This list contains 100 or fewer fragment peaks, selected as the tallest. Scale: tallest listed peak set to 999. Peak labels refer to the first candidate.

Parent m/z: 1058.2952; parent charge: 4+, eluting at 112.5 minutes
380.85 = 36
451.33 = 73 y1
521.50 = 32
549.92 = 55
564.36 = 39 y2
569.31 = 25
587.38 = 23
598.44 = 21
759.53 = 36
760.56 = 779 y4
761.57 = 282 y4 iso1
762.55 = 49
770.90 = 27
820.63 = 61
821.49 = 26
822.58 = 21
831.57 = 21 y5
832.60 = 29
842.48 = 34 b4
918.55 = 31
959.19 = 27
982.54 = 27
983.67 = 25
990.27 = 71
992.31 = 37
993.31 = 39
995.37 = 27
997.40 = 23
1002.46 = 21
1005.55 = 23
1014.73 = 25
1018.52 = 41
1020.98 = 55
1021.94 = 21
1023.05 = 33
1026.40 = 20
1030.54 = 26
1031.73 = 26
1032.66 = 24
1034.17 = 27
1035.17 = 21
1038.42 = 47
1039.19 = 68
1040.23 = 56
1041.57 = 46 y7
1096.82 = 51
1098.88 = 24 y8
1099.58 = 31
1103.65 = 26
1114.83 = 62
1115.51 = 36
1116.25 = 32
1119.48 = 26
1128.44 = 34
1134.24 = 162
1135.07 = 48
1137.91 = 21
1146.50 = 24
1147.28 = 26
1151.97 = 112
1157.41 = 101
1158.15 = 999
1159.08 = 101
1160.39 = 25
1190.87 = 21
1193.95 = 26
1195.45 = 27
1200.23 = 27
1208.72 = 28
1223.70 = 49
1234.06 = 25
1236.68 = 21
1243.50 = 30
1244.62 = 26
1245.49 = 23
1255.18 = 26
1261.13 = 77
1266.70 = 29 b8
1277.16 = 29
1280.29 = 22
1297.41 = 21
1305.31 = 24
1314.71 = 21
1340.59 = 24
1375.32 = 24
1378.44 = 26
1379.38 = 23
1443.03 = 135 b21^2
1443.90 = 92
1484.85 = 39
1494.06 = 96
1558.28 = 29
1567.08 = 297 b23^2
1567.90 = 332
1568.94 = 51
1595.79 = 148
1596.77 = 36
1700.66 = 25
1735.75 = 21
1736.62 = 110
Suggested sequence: [TMTpro]-NFFEPTLLC[Carbamidomethyl]NVTQDMLC[Carbamidomethyl]THEETFGPLAPVIK[TMTpro] [90%]
Modified residues: a TMTpro tag on the N-terminus, carbamidomethylation on C9, carbamidomethylation on C17 and a TMTpro tag on K31
Chemical formula: C178[13C]14H299N41[15N]4O55S3
Matched intensity: 27%
Cleavages seen: 9 of 30
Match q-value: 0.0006
Neutral mass: 4229.152 Da
Residues whose order the peaks leave open: N1-E4, P5-L8, C9-E21, T22-F23, P25-L26, P28-V29

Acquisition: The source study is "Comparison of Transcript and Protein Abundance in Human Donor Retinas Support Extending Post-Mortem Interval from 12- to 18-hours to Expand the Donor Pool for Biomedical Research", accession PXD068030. Source organism: Homo sapiens. Sample conditions: material: retina (macular punch inferior to fovea); mixed in multiplex: post-mortem interval 12 h and 18 h, 7 donors; fraction: high pH fraction 32% acetonitrile. Digestion of the proteins employed trypsin. Instrument used: Orbitrap Eclipse. Fragmentation used: CID. The fragment scans are low resolution (about ±0.5 m/z).